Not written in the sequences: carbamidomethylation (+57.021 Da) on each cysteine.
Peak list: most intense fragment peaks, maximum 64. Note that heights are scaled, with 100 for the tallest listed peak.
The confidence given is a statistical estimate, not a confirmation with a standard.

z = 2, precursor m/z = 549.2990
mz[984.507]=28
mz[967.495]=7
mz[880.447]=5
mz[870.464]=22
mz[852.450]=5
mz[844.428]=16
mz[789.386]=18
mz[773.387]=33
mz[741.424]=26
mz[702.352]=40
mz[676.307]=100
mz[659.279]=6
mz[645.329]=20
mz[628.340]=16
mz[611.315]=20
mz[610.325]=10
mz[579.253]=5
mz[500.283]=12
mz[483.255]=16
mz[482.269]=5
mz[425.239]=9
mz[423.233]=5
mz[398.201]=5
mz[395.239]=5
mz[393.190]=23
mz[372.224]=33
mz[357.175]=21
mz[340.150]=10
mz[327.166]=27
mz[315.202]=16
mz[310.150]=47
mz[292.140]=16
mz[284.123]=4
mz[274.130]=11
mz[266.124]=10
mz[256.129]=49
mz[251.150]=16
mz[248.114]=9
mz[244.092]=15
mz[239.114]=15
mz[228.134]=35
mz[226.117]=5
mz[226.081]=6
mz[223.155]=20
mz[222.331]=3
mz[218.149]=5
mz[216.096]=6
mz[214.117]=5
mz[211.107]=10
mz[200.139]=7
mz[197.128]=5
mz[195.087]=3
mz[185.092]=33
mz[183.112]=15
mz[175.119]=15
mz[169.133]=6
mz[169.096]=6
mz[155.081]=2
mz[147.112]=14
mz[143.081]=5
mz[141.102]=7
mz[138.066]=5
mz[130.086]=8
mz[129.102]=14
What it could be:
1) INELQQGPAK (near certain)
Modifications: none
Formula: C47H80N14O16
Calculated mass: 1096.5877 Da
Precursor mass error: -3.8 ppm
Share of listed intensity explained: 33%
From protein: Synaptonemal complex central element protein 1-like (Syce1l, Q5D525)
Location: 58-67
Organism: Mus musculus
Observed mass: 1096.583 Da
Order not shown by the fragments: none
Fragment annotation: 129.102 y1-H2O, 130.086 y1-NH3, 147.112 y1, 200.139 a2, 211.107 b2-NH3, 218.149 y2, 226.117 int(GPA), 228.134 b2, 315.202 y3, 340.150 b3-NH3, 357.175 b3, 372.224 y4, 483.255 y5-NH3, 500.283 y5, 611.315 y6-NH3, 628.340 y6, 741.424 y7, 852.450 y8-H2O, 870.464 y8, 880.447 b8, 984.507 y9

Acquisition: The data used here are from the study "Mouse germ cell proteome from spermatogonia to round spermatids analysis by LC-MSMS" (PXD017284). The analysed material came from Mus musculus. Sample conditions: material: male germ cells; time: round spermatids; fraction: fraction 1. The proteins underwent trypsin digestion. Instrument used: Q Exactive HF. Fragmentation used: HCD.